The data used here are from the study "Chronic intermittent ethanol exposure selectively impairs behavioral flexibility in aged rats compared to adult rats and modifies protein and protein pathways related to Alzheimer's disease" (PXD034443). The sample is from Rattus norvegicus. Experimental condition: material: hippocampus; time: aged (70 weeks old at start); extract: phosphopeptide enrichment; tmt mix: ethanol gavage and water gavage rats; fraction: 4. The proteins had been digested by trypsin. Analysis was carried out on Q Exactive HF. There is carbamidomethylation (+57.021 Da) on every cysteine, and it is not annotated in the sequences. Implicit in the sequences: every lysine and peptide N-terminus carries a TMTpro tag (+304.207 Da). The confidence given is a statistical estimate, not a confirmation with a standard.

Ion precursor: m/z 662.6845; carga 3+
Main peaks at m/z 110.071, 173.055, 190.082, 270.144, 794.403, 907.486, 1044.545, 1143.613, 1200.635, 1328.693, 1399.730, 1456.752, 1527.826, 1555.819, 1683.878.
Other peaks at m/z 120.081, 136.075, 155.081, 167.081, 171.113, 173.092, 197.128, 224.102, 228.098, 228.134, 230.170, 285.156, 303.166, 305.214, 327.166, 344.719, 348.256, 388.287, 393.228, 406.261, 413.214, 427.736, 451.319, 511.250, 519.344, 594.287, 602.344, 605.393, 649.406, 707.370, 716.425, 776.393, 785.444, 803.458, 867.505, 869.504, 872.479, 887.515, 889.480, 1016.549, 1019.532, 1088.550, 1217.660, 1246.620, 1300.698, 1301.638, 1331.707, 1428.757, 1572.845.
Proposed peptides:
#1 ECISIHVGQAGVQIGN [0.99]
Modified residues: only the fixed ones
Mass error: -0.4 ppm
Explained intensity: 70%
Backbone bonds with an ion: 13 of 15
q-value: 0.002
Neutral mass: 1985.032 Da
Termini: one end was not made by the enzyme
Order not fixed by the main ion series: E1-C2, G15-N16
Peak identities:
imm(H)	110.071
int. IG	171.113
y2-NH3	173.055
y2	190.082
int. VQ	228.134
y3-H2O	285.156
y3	303.166
tag ion	305.214
a1	406.261
y4-H2O	413.214
b2	594.287
b3	707.370
b4-H2O	776.393
b4	794.403
b5-H2O	889.480
b5	907.486
a6	1016.549
b6	1044.545
b7	1143.613
b8	1200.635
a9	1300.698
b9	1328.693
b10	1399.730
a11	1428.757
b11	1456.752
a12	1527.826
b12	1555.819
b13	1683.878